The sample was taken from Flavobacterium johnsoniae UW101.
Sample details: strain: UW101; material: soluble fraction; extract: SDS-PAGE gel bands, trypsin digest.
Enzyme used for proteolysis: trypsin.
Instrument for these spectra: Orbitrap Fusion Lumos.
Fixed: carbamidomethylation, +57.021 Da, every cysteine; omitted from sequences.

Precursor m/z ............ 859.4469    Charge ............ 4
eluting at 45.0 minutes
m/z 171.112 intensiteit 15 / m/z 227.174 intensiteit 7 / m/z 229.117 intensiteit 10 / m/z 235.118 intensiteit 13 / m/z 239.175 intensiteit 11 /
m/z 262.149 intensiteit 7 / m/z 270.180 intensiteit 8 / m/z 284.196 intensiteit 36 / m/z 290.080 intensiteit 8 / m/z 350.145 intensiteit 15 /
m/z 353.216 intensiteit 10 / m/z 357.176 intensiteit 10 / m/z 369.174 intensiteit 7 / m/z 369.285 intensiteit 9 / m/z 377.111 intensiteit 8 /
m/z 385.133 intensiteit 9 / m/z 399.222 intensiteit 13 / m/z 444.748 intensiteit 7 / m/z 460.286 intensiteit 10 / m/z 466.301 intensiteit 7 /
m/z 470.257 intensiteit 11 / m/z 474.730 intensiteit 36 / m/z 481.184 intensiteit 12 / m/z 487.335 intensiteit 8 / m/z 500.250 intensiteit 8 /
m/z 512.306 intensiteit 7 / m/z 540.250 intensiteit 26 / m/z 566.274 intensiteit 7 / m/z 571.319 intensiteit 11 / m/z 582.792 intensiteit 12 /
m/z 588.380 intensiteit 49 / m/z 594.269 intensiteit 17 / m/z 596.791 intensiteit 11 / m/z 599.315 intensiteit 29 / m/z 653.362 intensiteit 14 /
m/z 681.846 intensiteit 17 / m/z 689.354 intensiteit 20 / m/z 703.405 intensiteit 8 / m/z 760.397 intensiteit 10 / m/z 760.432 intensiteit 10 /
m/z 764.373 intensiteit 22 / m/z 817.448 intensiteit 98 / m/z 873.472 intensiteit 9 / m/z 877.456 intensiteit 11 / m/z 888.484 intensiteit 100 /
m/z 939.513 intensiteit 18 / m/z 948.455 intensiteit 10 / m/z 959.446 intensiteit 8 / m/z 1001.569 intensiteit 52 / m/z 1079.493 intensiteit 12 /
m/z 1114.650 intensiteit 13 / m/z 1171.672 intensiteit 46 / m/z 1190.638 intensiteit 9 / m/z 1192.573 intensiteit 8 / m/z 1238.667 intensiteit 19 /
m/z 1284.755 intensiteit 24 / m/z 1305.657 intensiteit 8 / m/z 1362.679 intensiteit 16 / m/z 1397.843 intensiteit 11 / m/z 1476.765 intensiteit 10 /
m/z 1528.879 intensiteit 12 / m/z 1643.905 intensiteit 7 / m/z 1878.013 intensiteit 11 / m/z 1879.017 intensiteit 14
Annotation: 487.335 = y4, 588.380 = y5, 703.405 = y6, 760.432 = y7, 817.448 = y8, 888.484 = y9, 444.748 = y9^2+, 1001.569 = y10, 1114.650 = y11, 1171.672 = y12, 1284.755 = y13, 1397.843 = y14, 1528.879 = y15, 1643.905 = y16, 1878.013 = y18, 939.513 = y18^2+, 1238.667 = y24^2+, 171.112 = b2, 284.196 = b3, 512.306 = b5, 959.446 = b9, 227.174 = int IL, 229.117 = int LD, 235.118 = int PH, 290.080 = int EC, 350.145 = int PHD, 377.111 = int SEC, 399.222 = int GILD, 481.184 = int PHDM, 500.250 = int PPTFG, 594.269 = int PHDMI, 599.315 = int PPTFGV, 1879.017 = y18 M+1
Assignment: IGILDASECPPTFGVPHDMIIGIIAGGDTAIRK [almost certain]
Mods: only the fixed ones
Monoisotopic mass: 3433.7738 Da
Share of listed intensity explained: 65%
Bond coverage: 18 of 32
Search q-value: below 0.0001
From protein: N-acetylmuramic acid 6-phosphate etherase (murQ, A5FAF8)
Residues: 75-107
Species: Flavobacterium johnsoniae
Observed mass: 3433.758 Da
Order taken from the database: I1-G2, L4-D5, A6-C9, P10-V15, P16-H17, A30-K33